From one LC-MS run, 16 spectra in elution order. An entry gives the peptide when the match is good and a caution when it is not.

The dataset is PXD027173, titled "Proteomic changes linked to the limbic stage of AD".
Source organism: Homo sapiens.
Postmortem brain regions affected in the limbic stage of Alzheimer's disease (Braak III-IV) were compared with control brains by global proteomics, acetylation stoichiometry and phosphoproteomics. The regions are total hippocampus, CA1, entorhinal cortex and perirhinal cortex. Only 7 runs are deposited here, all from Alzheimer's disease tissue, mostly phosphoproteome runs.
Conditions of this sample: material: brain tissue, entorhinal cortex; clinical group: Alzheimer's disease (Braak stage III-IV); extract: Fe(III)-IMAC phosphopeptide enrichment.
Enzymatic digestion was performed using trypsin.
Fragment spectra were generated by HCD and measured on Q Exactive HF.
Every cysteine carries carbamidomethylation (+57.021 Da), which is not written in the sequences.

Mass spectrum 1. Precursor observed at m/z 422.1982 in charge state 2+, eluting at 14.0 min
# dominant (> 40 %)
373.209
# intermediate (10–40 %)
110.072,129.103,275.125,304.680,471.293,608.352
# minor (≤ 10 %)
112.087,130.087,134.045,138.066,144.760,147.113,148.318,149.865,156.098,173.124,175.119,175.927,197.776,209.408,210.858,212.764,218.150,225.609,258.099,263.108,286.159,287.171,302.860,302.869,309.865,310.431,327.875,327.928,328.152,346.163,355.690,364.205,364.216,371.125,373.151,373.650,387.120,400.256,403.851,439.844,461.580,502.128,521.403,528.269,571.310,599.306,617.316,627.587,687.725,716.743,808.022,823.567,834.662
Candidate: HHAIS(ph)AK (confidence 99%)
Monoisotopic mass: 842.3800 Da; Matched intensity: 72%; Backbone bonds with an ion: 4 of 6
Peaks accounted for: 147.113 [y1 +K], 218.150 [y2 +A], 275.125 [b2 +HH], 346.163 [b3 +A], 129.103 [y1-H2O], 130.087 [y1-NH3], 287.171 [y3-H3PO4], 400.256 [y4-H3PO4], 471.293 [y5-H3PO4], 608.352 [y6-H3PO4], 304.680 [y6-H3PO4 2+], 328.152 [b3-H2O], 528.269 [b5-H3PO4], 599.306 [b6-H3PO4], 373.209 [p-H3PO4 2+], 110.072 [immonium H]

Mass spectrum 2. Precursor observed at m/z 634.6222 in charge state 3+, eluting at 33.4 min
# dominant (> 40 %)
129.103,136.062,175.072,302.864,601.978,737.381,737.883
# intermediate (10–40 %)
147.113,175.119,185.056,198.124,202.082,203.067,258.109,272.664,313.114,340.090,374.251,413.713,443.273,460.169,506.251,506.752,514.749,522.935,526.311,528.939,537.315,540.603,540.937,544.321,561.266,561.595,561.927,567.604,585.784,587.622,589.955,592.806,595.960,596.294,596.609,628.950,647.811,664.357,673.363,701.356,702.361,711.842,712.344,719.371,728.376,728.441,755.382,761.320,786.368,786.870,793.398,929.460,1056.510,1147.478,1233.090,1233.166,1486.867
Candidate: DSQEEEKTEALTS(ph)AKR (confidence 98%)
Monoisotopic mass: 1900.8415 Da; Matched intensity: 27%; Backbone bonds with an ion: 9 of 15
Peaks accounted for: 175.119 [y1 +R], 374.251 [y3 +AK], 755.382 [y6 +LTS(ph)], 413.713 [y7 2+ +A], 1056.510 [y9 +TE], 592.806 [y10 2+ +K], 786.368 [y13 2+ +EEE], 203.067 [b2 +DS], 460.169 [b4 +QE], 1147.478 [b10], 443.273 [y4-H3PO4], 544.321 [y5-H3PO4], 272.664 [y5-H3PO4 2+], 728.441 [y7-H3PO4], 185.056 [b2-H2O], 313.114 [b3-H2O], 175.072 [a2], 628.950 [p-NH3 3+], 340.090 [internal TS(ph)A], 786.870 [y13 2+ iso1]

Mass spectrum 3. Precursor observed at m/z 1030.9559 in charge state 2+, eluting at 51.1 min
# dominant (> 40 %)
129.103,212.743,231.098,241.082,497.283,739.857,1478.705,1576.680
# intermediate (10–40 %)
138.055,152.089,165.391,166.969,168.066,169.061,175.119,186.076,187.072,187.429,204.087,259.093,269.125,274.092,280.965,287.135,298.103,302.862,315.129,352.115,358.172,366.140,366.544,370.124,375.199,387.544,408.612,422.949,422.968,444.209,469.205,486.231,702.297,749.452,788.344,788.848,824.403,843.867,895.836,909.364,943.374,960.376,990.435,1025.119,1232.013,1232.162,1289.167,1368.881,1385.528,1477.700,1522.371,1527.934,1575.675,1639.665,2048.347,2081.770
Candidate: ASQAQPADQELGSNS(ph)PPQR (confidence 70%); else ASQAQPADQELGS(ph)NSPPQR (confidence 20%)
Localization is not certain.
Peaks accounted for (first sequence): 175.119 [y1 +R], 497.283 [y4 +PPQ], 1575.675 [y14], 788.344 [y14 2+], 287.135 [b3 +ASQ], 358.172 [b4 +A], 486.231 [b5 +Q], 824.403 [y8-H3PO4], 1477.700 [y14-H3PO4], 843.867 [y15-NH3 2+], 269.125 [b3-H2O], 469.205 [b5-NH3], 788.848 [y14 2+ iso1]

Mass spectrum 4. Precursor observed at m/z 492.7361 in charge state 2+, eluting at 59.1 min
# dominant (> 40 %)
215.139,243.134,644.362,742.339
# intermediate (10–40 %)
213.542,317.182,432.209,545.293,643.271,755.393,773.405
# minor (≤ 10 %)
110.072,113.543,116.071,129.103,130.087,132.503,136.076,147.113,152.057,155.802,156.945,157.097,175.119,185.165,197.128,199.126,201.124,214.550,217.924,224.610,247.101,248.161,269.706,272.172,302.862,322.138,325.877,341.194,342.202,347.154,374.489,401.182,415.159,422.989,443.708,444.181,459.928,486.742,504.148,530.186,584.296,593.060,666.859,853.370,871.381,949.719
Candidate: LEVLDS(ph)TK (confidence 98%)
Monoisotopic mass: 983.4576 Da; Matched intensity: 74%; Backbone bonds with an ion: 7 of 7
Peaks accounted for: 147.113 [y1 +K], 248.161 [y2 +T], 415.159 [y3 +S(ph)], 530.186 [y4 +D], 643.271 [y5 +L], 322.138 [y5 2+], 742.339 [y6 +V], 871.381 [y7 +E], 243.134 [b2 +LE], 342.202 [b3 +V], 129.103 [y1-H2O], 130.087 [y1-NH3], 317.182 [y3-H3PO4], 432.209 [y4-H3PO4], 545.293 [y5-H3PO4], 644.362 [y6-H3PO4], 773.405 [y7-H3PO4], 853.370 [y7-H2O], 215.139 [a2]

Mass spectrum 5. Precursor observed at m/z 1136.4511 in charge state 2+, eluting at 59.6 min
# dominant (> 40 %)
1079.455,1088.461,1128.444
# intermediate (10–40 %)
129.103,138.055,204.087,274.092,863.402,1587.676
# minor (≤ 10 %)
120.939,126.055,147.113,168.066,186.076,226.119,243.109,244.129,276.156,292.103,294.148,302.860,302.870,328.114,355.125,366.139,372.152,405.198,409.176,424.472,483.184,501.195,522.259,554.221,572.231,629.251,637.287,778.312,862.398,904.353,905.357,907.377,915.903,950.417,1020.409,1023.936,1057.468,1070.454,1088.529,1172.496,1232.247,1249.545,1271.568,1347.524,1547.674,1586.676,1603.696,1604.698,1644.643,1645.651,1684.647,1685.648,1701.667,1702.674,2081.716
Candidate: EENQAGPEATTS(ph)DPQDLDM(ox)K (confidence 65%); else EENQAGPEATT(ph)SDPQDLDM(ox)K (confidence 10%); else EENQAGPEAT(ph)TSDPQDLDM(ox)K (confidence 10%)
Localization is not certain.
Peaks accounted for (first sequence): 147.113 [y1 +K], 294.148 [y2 +M(ox)], 409.176 [y3 +D], 522.259 [y4 +L], 637.287 [y5 +D], 862.398 [y7 +PQ], 501.195 [b4], 572.231 [b5 +A], 629.251 [b6 +G], 129.103 [y1-H2O], 355.125 [b3-H2O], 483.184 [b4-H2O], 554.221 [b5-H2O]

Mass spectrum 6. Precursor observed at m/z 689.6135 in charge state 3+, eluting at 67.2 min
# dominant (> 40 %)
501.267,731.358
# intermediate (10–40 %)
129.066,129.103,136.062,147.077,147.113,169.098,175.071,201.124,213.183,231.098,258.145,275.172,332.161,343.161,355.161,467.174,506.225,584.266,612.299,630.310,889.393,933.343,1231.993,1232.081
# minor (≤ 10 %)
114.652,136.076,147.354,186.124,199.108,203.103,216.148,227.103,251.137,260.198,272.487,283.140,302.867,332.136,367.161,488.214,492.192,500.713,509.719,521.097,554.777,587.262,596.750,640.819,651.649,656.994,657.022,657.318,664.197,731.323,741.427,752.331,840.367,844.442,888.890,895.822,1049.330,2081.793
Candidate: SSPAYCTS(ph)SSDITEPEQK (confidence 30%); else SSPAYCTSS(ph)SDITEPEQK (confidence 30%); else SSPAYCTSSS(ph)DITEPEQK (confidence 20%); else SSPAYCT(ph)SSSDITEPEQK (confidence 15%)
Localization is not certain.
Peaks accounted for (first sequence): 147.113 [y1 +K], 275.172 [y2 +Q], 501.267 [y4 +PE], 251.137 [y4 2+], 630.310 [y5 +E], 731.358 [y6 +T], 844.442 [y7 +I], 175.071 [b2 +SS], 343.161 [b4 +PA], 506.225 [b5 +Y], 129.103 [y1-H2O], 258.145 [y2-NH3], 612.299 [y5-H2O], 488.214 [b5-H2O], 147.077 [a2], 169.098 [internal PA], 199.108 [internal EP-CO], 203.103 [internal TE-CO], 227.103 [internal EP], 231.098 [internal TE], 332.161 [internal PAY], 355.161 [internal PEQ], 492.192 [internal PAYC], 136.076 [immonium Y]

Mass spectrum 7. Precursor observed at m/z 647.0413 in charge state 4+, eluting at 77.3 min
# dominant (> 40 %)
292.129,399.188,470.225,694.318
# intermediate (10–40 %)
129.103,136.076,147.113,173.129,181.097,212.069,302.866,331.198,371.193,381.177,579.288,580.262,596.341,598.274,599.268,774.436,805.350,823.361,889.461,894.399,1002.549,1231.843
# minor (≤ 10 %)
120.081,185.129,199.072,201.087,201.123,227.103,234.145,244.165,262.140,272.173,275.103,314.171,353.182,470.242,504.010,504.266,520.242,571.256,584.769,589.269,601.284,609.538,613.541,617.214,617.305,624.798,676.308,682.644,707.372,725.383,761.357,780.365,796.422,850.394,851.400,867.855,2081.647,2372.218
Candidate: KVEEDLKADEPSSEES(ph)DLEIDK (confidence 45%); else KVEEDLKADEPS(ph)SEESDLEIDK (confidence 25%); else KVEEDLKADEPSS(ph)EESDLEIDK (confidence 20%)
Localization is not certain.
Peaks accounted for (first sequence): 147.113 [y1 +K], 262.140 [y2 +D], 504.266 [y4 +EI], 601.284 [b5], 579.288 [b10 2+], 129.103 [y1-H2O], 823.361 [y15-H3PO4 2+]

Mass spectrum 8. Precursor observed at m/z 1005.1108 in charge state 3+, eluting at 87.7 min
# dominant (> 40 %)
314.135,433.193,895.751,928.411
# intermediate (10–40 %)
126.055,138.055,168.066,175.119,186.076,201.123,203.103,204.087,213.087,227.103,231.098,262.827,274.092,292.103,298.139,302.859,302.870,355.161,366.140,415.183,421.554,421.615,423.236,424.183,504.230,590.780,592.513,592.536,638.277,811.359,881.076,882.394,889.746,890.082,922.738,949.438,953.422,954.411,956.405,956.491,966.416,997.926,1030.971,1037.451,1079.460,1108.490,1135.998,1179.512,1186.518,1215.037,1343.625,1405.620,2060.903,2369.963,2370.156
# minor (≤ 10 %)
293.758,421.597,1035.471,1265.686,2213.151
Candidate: TEPEQGTLYSPEQTS(ph)LHESEGSLGNSR (confidence 65%); else TEPEQGTLYSPEQT(ph)SLHESEGSLGNSR (confidence 15%)
Localization is not certain.
Peaks accounted for (first sequence): 175.119 [y1 +R], 1035.471 [y10], 954.411 [y17 2+], 997.926 [y18 2+ +S], 1079.460 [y19 2+ +Y], 1135.998 [y20 2+ +L], 1186.518 [y21 2+ +T], 1215.037 [y22 2+ +G], 928.411 [y25 3+ +PEQ], 231.098 [b2 +TE], 213.087 [b2-H2O], 203.103 [a2]

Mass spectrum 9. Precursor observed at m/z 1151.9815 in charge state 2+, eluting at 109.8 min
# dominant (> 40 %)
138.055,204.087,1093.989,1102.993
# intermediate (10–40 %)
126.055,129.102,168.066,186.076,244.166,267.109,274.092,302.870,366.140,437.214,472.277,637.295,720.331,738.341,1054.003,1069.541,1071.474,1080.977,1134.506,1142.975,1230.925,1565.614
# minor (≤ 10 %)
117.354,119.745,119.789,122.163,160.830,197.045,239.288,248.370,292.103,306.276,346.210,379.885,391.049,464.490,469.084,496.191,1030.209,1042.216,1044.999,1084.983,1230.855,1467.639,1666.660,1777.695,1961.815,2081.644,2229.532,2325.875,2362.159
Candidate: HEGLAETPETS(ph)PESLSFS(ph)PK (confidence 45%); else HEGLAETPETS(ph)PESLS(ph)FSPK (confidence 20%); else HEGLAETPETS(ph)PES(ph)LSFSPK (confidence 15%)
Localization is not certain.
Peaks accounted for (first sequence): 244.166 [y2 +PK], 1071.474 [y9], 1565.614 [y13], 1666.660 [y14 +T], 267.109 [b2 +HE], 437.214 [b4 +GL], 637.295 [b6 +AE], 738.341 [b7 +T], 129.102 [y1-H2O], 1467.639 [y13-H3PO4], 1777.695 [y15-H2O], 720.331 [b7-H2O], 1134.506 [b11-H3PO4], 1961.815 [b18-H3PO4], 1102.993 [p-H3PO4 2+], 1142.975 [p-H2O 2+]

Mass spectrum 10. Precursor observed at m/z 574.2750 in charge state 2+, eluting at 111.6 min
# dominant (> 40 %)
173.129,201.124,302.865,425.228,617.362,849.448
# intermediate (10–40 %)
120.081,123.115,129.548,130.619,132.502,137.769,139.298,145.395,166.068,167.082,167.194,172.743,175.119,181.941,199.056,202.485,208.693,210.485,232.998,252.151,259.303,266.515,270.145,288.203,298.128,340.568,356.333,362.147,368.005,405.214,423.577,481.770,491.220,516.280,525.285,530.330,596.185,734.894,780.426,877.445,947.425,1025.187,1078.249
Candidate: SLS(ph)YSEILR (confidence 99%)
Monoisotopic mass: 1146.5322 Da; Matched intensity: 49%; Backbone bonds with an ion: 6 of 8
Peaks accounted for: 175.119 [y1 +R], 288.203 [y2 +L], 530.330 [y4 +EI], 617.362 [y5 +S], 780.426 [y6 +Y], 947.425 [y7 +S(ph)], 201.124 [b2 +SL], 849.448 [y7-H3PO4], 425.228 [y7-H3PO4 2+], 481.770 [y8-H3PO4 2+], 270.145 [b3-H3PO4], 173.129 [a2], 525.285 [p-H3PO4 2+]

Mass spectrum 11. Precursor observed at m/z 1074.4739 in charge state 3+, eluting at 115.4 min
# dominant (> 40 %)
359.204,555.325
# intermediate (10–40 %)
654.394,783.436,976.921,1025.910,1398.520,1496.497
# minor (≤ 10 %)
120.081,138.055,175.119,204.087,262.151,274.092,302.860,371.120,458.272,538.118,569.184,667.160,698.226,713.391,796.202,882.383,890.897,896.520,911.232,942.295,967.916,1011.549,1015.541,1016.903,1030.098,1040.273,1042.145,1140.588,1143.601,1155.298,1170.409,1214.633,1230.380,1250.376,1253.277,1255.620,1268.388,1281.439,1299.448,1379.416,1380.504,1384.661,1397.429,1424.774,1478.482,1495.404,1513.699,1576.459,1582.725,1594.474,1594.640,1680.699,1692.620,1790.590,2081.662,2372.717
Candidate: S(ph)VVNS(ph)PHHSTQSDTCPLAQEEILEINR (confidence 20%); else S(ph)VVNSPHHSTQS(ph)DTCPLAQEEILEINR (confidence 10%); else S(ph)VVNSPHHS(ph)TQSDTCPLAQEEILEINR (confidence 5%); else S(ph)VVNSPHHSTQSDT(ph)CPLAQEEILEINR (confidence 5%)
Localization is not certain.
Peaks accounted for (first sequence): 175.119 [y1 +R], 1015.541 [y8], 1143.601 [y9 +Q], 1214.633 [y10 +A], 1424.774 [y12 +PL]

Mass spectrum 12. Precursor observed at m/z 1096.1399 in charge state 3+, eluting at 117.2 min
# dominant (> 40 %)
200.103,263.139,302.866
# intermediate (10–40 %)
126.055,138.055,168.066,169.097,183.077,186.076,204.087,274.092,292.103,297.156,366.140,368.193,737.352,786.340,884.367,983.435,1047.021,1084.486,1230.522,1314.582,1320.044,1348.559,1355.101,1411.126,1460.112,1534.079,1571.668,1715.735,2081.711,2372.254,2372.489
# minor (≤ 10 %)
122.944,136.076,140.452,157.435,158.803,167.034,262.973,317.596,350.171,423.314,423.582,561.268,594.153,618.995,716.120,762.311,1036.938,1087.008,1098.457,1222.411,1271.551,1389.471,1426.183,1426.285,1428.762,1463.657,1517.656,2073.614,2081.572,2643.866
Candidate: AQPAPPELNSESEDYSPSSSETVRS(ph)PNSPF (confidence 90%)
Monoisotopic mass: 3285.3987 Da; Matched intensity: 43%; Backbone bonds with an ion: 10 of 29
Peaks accounted for: 263.139 [y2 +PF], 350.171 [y3 +S], 561.268 [y5 +PN], 884.367 [y7 +RS(ph)], 983.435 [y8 +V], 1084.486 [y9 +T], 1571.668 [y14], 786.340 [y14 2+], 1460.112 [y26 2+], 200.103 [b2 +AQ], 297.156 [b3 +P], 368.193 [b4 +A], 1715.735 [b16], 737.352 [y14-H3PO4 2+], 1411.126 [y26-H3PO4 2+], 183.077 [b2-NH3], 1314.582 [b25-H3PO4 2+], 1463.657 [b28-H3PO4 2+], 169.097 [internal PA], 136.076 [immonium Y]

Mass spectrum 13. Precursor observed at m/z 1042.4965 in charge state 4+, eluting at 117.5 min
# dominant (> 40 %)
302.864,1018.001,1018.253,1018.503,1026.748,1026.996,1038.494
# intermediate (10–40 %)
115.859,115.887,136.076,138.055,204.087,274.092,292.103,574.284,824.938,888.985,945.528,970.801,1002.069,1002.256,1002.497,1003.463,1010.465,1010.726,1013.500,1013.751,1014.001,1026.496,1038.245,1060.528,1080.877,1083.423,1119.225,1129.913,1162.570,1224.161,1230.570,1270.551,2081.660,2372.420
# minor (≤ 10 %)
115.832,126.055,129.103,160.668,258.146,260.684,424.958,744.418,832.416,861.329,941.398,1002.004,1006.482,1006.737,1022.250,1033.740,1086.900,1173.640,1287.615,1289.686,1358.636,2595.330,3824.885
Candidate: GSY(ph)M(ox)EVEDNRSQVETDDLILKPGVVHVIDVDRGEEK (confidence 45%); else GS(ph)YM(ox)EVEDNRSQVETDDLILKPGVVHVIDVDRGEEK (confidence 25%); else GSYM(ox)EVEDNRS(ph)QVETDDLILKPGVVHVIDVDRGEEK (confidence 20%)
Localization is not certain.
Peaks accounted for (first sequence): 832.416 [y7], 1060.528 [y9 +ID], 824.938 [y15 2+], 888.985 [y16 2+ +K], 945.528 [y17 2+ +L], 1002.069 [y18 2+ +I], 744.418 [y20 3+ +DL], 1173.640 [y21 2+ +D], 1224.161 [y22 2+ +T], 1006.482 [y34 4+], 1003.463 [b26 3+], 129.103 [y1-H2O], 258.146 [y2-H2O], 1018.001 [p-H3PO4 4+], 1026.496 [p-CH4SO 4+], 1038.245 [p-NH3 4+], 136.076 [immonium Y], 1006.737 [y34 4+ iso1], 1018.253 [p-H3PO4 4+ iso1], 1018.503 [p-H3PO4 4+ iso2], 1026.748 [p-CH4SO 4+ iso1], 1026.996 [p-CH4SO 4+ iso2], 1038.494 [p-NH3 4+ iso1]

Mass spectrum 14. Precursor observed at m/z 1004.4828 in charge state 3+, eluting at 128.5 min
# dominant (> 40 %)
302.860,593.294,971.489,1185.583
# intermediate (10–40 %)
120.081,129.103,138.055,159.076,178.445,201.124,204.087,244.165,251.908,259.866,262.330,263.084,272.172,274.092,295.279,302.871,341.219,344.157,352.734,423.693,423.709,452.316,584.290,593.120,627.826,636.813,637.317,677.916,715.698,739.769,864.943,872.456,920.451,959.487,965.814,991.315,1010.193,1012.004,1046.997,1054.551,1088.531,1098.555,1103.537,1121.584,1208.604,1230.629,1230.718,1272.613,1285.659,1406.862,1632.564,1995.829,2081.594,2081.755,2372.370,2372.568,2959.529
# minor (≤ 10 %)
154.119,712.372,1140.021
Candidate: ASGQSFEVILKS(ph)PSDLSPESPM(ox)LSSPPK (confidence 65%); else ASGQSFEVILKSPS(ph)DLSPESPM(ox)LSSPPK (confidence 25%)
Localization is not certain.
Peaks accounted for (first sequence): 244.165 [y2 +PK], 341.219 [y3 +P], 872.456 [y8], 959.487 [y9 +S], 1088.531 [y10 +E], 1185.583 [y11 +P], 593.294 [y11 2+], 1272.613 [y12 +S], 636.813 [y12 2+], 1046.997 [y19 2+], 1103.537 [y20 2+ +I], 159.076 [b2 +AS], 344.157 [b4 +GQ], 129.103 [y1-H2O], 1121.584 [y11-CH4SO], 584.290 [y11-H2O 2+], 1054.551 [y20-H3PO4 2+], 1285.659 [y24-H3PO4 2+], 864.943 [b17-H3PO4 2+], 120.081 [immonium F], 637.317 [y12 2+ iso1]

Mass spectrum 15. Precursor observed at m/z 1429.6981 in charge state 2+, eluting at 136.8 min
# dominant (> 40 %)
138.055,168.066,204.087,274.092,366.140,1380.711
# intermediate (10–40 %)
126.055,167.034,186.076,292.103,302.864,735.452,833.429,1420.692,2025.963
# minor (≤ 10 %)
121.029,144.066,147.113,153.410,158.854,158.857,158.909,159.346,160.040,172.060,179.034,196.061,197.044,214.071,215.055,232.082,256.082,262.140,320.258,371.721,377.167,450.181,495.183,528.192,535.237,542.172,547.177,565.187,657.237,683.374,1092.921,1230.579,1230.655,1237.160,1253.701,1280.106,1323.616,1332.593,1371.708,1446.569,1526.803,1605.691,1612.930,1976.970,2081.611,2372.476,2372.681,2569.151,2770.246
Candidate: VLSPLRS(ph)PPLIGSESAYESFLSADDK (confidence 85%)
Monoisotopic mass: 2857.3787 Da; Matched intensity: 20%; Backbone bonds with an ion: 10 of 25
Peaks accounted for: 147.113 [y1 +K], 262.140 [y2 +D], 377.167 [y3 +D], 535.237 [y5 +SA], 1332.593 [y12], 1605.691 [y15 +GSE], 2025.963 [y19], 1280.106 [y23 2+], 1323.616 [y24 2+ +S], 833.429 [b7], 1253.701 [b11], 1526.803 [b14 +GSE], 1976.970 [b18], 735.452 [b7-H3PO4], 1380.711 [p-H3PO4 2+], 1420.692 [p-H2O 2+]

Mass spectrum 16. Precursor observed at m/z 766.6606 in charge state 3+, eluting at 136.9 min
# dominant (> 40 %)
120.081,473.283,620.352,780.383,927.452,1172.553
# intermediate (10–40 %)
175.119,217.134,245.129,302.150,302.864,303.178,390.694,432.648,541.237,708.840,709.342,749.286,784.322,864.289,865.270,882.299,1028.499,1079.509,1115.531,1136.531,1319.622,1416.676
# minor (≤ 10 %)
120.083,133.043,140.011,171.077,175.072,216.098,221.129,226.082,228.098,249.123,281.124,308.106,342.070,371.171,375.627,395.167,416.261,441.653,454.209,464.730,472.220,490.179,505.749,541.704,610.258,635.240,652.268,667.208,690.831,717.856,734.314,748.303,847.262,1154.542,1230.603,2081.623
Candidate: SSS(ph)PNNTNPFGSTFCFGLQR (confidence 95%)
Monoisotopic mass: 2296.9572 Da; Matched intensity: 78%; Backbone bonds with an ion: 15 of 19
Peaks accounted for: 175.119 [y1 +R], 303.178 [y2 +Q], 416.261 [y3 +L], 473.283 [y4 +G], 620.352 [y5 +F], 780.383 [y6 +C], 390.694 [y6 2+], 927.452 [y7 +F], 1028.499 [y8 +T], 1115.531 [y9 +S], 1172.553 [y10 +G], 1319.622 [y11 +F], 1416.676 [y12 +P], 708.840 [y12 2+], 175.072 [b2 +SS], 342.070 [b3 +S(ph)], 667.208 [b6 +PNN], 882.299 [b8 +TN], 505.749 [y8-H2O 2+], 1154.542 [y10-H2O], 784.322 [b8-H3PO4], 864.289 [b8-H2O], 865.270 [b8-NH3], 216.098 [internal NT], 217.134 [internal PF-CO], 221.129 [internal TF-CO], 245.129 [internal PF], 249.123 [internal TF], 302.150 [internal PFG], 308.106 [internal FC], 541.237 [internal PNNTN], 120.081 [immonium F], 133.043 [immonium C(cam)], 709.342 [y12 2+ iso1]